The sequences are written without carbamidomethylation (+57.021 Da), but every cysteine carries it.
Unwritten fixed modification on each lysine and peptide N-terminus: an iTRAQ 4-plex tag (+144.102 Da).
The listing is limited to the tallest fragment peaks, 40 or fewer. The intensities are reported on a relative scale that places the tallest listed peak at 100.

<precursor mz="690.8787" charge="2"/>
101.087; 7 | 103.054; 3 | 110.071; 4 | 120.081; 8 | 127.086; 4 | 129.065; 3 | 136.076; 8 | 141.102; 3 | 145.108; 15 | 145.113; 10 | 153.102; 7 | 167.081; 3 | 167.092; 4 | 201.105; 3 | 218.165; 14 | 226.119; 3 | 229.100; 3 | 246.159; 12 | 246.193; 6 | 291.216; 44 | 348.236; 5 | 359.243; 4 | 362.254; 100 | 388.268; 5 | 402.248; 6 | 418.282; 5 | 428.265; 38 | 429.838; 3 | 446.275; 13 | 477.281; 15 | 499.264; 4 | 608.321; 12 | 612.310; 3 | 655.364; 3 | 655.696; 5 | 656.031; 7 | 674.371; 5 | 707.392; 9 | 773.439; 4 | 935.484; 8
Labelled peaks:
  362.25 y2+
  291.22 y1+
  428.27 b3-H2O+
  477.28 y3+
  218.17 a1+
  446.28 b3+
  246.16 b1+
  608.32 y4+
  707.39 y5+
  935.48 y7+
  418.28 a3+
  674.37 b5+
  359.24 b2+
  773.44 b6+
  201.11 int(PM-CO)
  229.10 int(PM)
Putative IDs:
* TISPMVMDAK - 99%
Mods: only the fixed ones
Share of listed intensity explained: 69%
Cleavages seen: 8 of 9
From protein: Vinculin (VCL, P18206)
Location: 793-802
Residues whose order the peaks leave open: P4-M5

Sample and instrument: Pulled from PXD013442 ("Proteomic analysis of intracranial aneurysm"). Sample from Homo sapiens. Sample details: material: brain vessel tissue; groups in itraq mix: control and three intracranial aneurysm subgroups (pooled). The protein sample was treated with trypsin for digestion. The peptide ions were fragmented by HCD; the mass spectrometer was LTQ Orbitrap.